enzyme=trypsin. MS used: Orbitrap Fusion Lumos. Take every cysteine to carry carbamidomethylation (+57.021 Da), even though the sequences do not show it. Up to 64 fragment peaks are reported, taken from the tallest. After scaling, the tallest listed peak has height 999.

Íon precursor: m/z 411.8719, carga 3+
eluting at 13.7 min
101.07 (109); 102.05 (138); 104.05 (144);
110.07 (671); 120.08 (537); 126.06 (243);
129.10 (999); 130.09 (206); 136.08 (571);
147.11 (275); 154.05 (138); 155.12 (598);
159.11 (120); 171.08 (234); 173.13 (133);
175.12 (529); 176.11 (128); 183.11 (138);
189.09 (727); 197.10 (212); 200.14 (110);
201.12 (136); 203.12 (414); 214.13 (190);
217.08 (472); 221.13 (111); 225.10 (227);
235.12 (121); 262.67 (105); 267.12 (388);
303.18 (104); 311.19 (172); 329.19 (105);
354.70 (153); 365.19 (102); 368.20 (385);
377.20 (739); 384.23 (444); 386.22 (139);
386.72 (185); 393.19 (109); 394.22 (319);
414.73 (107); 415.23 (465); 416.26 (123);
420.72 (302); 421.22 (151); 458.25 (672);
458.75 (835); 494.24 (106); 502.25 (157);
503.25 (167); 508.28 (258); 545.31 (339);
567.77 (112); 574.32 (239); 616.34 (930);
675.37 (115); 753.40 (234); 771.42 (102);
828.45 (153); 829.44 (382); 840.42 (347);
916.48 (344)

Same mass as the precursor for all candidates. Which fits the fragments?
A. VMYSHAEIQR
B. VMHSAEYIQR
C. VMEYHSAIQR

It is A, VMYSHAEIQR. Ion types: b and y; matched: 11 for A, 5 for B and 5 for C.

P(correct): 0.99
Assigned peaks:
101.07 immonium Q
102.05 immonium E
104.05 immonium M
110.07 immonium H
136.08 immonium Y
175.12 y1
203.12 a2
303.18 y2
368.20 y6-H2O^2+
377.20 y6^2+
416.26 y3
420.72 y7^2+
502.25 y8^2+
545.31 y4
567.77 y9^2+
616.34 y5
753.40 y6
840.42 y7